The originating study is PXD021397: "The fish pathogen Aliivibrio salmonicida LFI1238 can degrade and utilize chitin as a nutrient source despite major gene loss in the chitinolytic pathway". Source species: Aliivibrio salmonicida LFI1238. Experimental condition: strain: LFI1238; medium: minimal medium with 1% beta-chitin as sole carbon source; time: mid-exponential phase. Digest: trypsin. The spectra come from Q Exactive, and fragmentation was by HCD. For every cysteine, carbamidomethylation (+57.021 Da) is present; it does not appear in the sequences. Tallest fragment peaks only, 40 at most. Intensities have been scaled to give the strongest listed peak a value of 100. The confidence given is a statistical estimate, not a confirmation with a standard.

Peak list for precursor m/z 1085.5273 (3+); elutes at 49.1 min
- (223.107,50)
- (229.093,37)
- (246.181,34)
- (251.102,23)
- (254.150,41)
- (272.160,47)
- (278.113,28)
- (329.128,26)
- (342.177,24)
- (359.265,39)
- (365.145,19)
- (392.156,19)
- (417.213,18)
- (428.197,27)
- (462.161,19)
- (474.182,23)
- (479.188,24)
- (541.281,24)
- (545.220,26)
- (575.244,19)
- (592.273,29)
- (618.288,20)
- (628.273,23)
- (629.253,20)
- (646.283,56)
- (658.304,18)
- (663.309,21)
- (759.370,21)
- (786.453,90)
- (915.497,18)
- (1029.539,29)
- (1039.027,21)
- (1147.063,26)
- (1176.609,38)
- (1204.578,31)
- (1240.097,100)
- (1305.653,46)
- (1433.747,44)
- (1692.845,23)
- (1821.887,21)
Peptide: ALSYNNIADTDAALECVKEFNEPACVIVK 0.99
Calculated monoisotopic mass: 3253.5635 Da
Precursor error: -1.1 ppm
Matched intensity: 84%
Bonds covered: 16 of 28
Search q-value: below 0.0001
Measured neutral mass: 3253.560 Da
Order not fixed by the main ion series: A1-S3, Y4-N6, T10-D11, A12-L14, C16-V17, P23-V26, V28-K29
What each peak is: 223.11: internal SY-CO, 229.09: internal NN, 246.18: y2, 251.10: internal SY, 254.15: b3-H2O, 272.16: b3, 278.11: internal YN, 329.13: internal PAC, 342.18: internal NNI, 359.27: y3, 365.15: internal SYN, 392.16: internal YNN, 417.21: b4-H2O, 428.20: internal PACV, 479.19: internal SYNN, 541.28: internal PACVI, 646.28: b6-NH3, 663.31: b6, 759.37: b7-NH3, 786.45: y7, 915.50: y8, 1029.54: y9, 1039.03: y18 2+, 1147.06: y20 2+, 1176.61: y10, 1204.58: y21 2+, 1240.10: y22 2+, 1305.65: y11, 1433.75: y12, 1692.85: y14, 1821.89: y15